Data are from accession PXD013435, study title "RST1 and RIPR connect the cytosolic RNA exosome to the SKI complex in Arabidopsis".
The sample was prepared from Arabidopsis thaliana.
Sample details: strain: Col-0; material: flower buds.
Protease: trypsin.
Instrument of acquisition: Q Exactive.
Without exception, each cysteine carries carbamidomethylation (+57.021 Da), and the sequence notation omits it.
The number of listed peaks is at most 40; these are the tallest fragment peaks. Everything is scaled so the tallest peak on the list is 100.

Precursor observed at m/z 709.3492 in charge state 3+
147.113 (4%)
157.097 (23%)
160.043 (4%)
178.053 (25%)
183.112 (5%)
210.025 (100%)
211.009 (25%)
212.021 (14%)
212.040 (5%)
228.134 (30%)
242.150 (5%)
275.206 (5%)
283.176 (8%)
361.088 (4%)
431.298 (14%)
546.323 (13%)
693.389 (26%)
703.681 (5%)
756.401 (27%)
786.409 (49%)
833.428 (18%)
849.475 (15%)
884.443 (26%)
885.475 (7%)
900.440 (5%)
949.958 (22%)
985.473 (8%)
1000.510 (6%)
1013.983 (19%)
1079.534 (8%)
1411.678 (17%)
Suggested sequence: VGAMGGNKGGAFDDGVFDGVKK, firm
Theoretical neutral mass: 2125.0262 Da; Precursor error: -0.2 ppm; Backbone bonds with an ion: 13 of 21; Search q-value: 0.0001; Measured neutral mass: 2125.026 Da; Residues the ladder does not order: G5-K8, G9-A11, G15-V16, G19-V20
Peaks accounted for: 147.113 = y(1), 275.206 = y(2), 431.298 = y(4), 546.323 = y(5), 693.389 = y(6), 849.475 = y(8), 1079.534 = y(10), 1411.678 = y(14), 884.443 = y(18)++, 949.958 = y(19)++, 985.473 = y(20)++, 1013.983 = y(21)++, 157.097 = b(2), 228.134 = b(3), 900.440 = b(11), 703.681 = p-NH3+++